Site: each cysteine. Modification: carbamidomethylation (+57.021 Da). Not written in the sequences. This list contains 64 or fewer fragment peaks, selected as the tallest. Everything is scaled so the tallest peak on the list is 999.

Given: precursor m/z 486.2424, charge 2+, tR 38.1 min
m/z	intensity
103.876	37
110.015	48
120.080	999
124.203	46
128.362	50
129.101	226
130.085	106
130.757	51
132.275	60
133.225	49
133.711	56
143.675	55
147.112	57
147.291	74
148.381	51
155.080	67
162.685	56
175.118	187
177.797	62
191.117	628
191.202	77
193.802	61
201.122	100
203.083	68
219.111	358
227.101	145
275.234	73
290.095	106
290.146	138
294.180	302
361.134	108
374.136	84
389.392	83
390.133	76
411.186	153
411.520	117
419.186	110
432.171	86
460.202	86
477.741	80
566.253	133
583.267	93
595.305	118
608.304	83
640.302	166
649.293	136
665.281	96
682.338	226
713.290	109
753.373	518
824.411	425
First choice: FAASSDVFK 99%
Molecular formula: C45H66N10O14; Bonds covered: 6 of 8; Measured neutral mass: 970.470 Da; Residues whose order the peaks leave open: S5-V7
Assigned peaks: 120.080 = imm(F); 191.117 = a2+; 753.373 = y7+; 824.411 = y8+; 219.111 = b2+; 294.180 = y2+; 129.101 = y1-H2O+; 682.338 = y6+; 290.146 = b3+; 595.305 = y5+; 361.134 = int. ASSD; 130.085 = y1-NH3+; 290.095 = int. SSD; 147.112 = y1+

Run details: The digesting enzyme was trypsin. These are HCD spectra acquired on Orbitrap Fusion Lumos.